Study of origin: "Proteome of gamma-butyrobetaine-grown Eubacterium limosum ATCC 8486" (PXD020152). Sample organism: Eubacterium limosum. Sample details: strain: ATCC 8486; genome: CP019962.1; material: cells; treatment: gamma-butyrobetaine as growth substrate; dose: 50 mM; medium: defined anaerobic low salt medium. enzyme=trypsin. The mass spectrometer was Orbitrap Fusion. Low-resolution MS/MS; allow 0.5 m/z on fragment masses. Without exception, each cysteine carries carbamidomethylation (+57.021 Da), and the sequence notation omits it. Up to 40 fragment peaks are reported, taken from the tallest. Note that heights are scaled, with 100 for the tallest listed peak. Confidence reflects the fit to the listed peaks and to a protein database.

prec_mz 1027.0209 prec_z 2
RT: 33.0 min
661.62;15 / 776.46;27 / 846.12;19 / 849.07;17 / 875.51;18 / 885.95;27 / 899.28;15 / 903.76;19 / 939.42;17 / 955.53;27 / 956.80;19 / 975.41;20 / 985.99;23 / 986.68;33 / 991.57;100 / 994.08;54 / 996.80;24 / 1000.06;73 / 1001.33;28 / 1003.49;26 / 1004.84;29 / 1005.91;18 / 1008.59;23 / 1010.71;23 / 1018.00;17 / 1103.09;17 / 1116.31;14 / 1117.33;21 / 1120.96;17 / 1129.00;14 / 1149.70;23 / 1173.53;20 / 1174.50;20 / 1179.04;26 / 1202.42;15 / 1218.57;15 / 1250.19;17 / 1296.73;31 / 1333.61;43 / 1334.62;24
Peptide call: SVSAFEVCGLQVDTASGVVK, probability 0.90
Explained intensity: 17% | Bond coverage: 5 of 19
Interpreted peaks: y8 776.46 | y9 875.51 | y10 1003.49 | precursor-H2O++ 1018.00 | y12 1173.53 | y13 1333.61 | y13 M+1 1334.62